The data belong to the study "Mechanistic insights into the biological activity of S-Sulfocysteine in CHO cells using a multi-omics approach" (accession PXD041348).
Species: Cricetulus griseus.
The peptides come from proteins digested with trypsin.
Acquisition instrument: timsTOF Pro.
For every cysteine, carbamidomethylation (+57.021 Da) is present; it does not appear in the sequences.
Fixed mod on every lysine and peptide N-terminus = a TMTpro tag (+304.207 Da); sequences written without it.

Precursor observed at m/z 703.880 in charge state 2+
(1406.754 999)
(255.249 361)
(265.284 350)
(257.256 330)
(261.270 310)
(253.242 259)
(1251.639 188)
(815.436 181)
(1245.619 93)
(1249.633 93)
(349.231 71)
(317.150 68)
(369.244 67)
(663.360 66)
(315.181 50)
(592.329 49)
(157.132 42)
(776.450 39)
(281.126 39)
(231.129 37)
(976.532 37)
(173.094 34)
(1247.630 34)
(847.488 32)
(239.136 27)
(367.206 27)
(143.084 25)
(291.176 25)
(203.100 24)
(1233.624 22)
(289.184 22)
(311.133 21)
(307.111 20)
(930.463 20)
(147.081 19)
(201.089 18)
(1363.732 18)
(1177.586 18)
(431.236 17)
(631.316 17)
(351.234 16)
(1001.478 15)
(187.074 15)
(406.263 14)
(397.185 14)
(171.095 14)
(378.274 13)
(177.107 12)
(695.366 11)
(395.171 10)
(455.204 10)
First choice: TADALAEQQR [0.90]
Mods: only the fixed ones | Molecular formula: C52[13C]7H100N16[15N]2O21 | Monoisotopic mass: 1405.7486 Da | Explained intensity: 35% | Backbone bonds with an ion: 7 of 9
What each peak is:
(1406.754 999) [parent]
(255.249 361) [?]
(265.284 350) [?]
(257.256 330) [?]
(261.270 310) [?]
(253.242 259) [?]
(1251.639 188) [?]
(815.436 181) [y7]
(1245.619 93) [?]
(1249.633 93) [?]
(349.231 71) [?]
(317.150 68) [?]
(369.244 67) [?]
(663.360 66) [b4]
(315.181 50) [?]
(592.329 49) [b3]
(157.132 42) [?]
(776.450 39) [b5]
(281.126 39) [?]
(231.129 37) [?]
(976.532 37) [b7]
(173.094 34) [?]
(1247.630 34) [?]
(847.488 32) [b6]
(239.136 27) [?]
(367.206 27) [?]
(143.084 25) [?]
(291.176 25) [?]
(203.100 24) [?]
(1233.624 22) [?]
(289.184 22) [?]
(311.133 21) [?]
(307.111 20) [?]
(930.463 20) [y8]
(147.081 19) [?]
(201.089 18) [?]
(1363.732 18) [?]
(1177.586 18) [?]
(431.236 17) [y3]
(631.316 17) [y5]
(351.234 16) [?]
(1001.478 15) [?]
(187.074 15) [?]
(406.263 14) [b1]
(397.185 14) [?]
(171.095 14) [?]
(378.274 13) [a1]
(177.107 12) [?]
(695.366 11) [parent-NH3²⁺]
(395.171 10) [?]
(455.204 10) [?]